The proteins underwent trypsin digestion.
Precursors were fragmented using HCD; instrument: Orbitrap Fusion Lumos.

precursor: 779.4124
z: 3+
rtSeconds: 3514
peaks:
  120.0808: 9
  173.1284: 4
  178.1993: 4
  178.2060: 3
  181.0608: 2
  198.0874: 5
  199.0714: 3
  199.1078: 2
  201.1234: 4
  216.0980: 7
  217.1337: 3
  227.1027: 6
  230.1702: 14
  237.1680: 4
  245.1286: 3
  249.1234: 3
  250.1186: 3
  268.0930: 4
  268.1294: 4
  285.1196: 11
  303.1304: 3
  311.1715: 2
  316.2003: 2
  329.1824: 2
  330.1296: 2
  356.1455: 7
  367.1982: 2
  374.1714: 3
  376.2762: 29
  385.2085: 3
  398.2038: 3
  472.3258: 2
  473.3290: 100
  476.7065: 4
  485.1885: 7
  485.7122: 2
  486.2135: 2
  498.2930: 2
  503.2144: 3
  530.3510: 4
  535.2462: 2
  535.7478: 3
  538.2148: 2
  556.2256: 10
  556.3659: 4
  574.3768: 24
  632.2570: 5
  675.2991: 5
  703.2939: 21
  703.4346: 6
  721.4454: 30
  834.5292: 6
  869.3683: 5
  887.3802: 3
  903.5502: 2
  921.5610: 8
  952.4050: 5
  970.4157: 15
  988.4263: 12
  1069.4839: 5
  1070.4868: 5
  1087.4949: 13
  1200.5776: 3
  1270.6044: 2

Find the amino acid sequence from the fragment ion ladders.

For precursor m/z 779.4124 and charge 3+: neutral mass 2335.215 Da.

y series, C-terminal residue first, counted from water plus a proton (19.018):
y1 376.2762: +357.2584 = K(+229.16)
y2 473.3290: +97.0528 = P
y3 574.3768: +101.0478 = T
y4 721.4454: +147.0686 = F
y5 834.5292: +113.0838 = L/I
y6 921.5610: +87.0318 = S
Gap from the last y ion to MH+: 1414.66 = a gap, not read here

Starting from a proton (1.007), the b series reads from the N-terminus:
b2 245.1286: +244.1213 = a gap, perhaps F + P, or L/I + M
b3 374.1714: +129.0428 = E
b4 503.2144: +129.0430 = E
b5 632.2570: +129.0426 = E
b6 703.2939: +71.0369 = A
b8 887.3802: +184.0863 = a gap, perhaps P + S
b9 988.4263: +101.0461 = T
b10 1087.4949: +99.0686 = V
b11 1200.5776: +113.0827 = L/I

b 1200.5776 plus y 921.5610 differs from the neutral mass plus two protons by 215.09 = a gap, perhaps N + T, or Q + S

The steps fix <244.1213>EEEA<184.0863>TVL<215.09>SLFTPK[+229.1629], where a mass stands for residues that they leave open. I and L are not distinguished.

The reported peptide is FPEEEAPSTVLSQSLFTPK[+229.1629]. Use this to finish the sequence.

Gap 244.1213 -> FP (244.121)
Gap 184.0863 -> PS (184.085)
Gap 215.09 -> SQ (215.091)
The whole peptide comes to 2335.215 Da, against 2335.215 measured.

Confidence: 0.99
Peak identities:
120.08  imm(F)
173.13  internal TV-CO
198.09  internal SQ-H2O
199.11  internal TP
201.12  internal TV
216.10  internal SQ
217.13  a2
227.10  internal PE
230.17  tag ion
237.17  y2^2
245.13  b2
249.12  internal FT
285.12  internal SQS-H2O
303.13  internal SQS
311.17  internal LSQ-H2O
329.18  internal LSQ
330.13  internal EEA
356.15  internal PEE
374.17  b3
376.28  y1
385.21  internal PSTV
473.33  y2
485.19  internal PEEE
498.29  internal PSTVL
503.21  b4
556.23  internal PEEEA
556.37  y3-H2O
574.38  y3
632.26  b5
675.30  a6
703.29  b6
703.43  y4-H2O
721.45  y4
834.53  y5
869.37  b8-H2O
887.38  b8
903.55  y6-H2O
921.56  y6
970.42  b9-H2O
988.43  b9
1069.48  b10-H2O
1070.49  b10-H2O 13C
1087.49  b10
1200.58  b11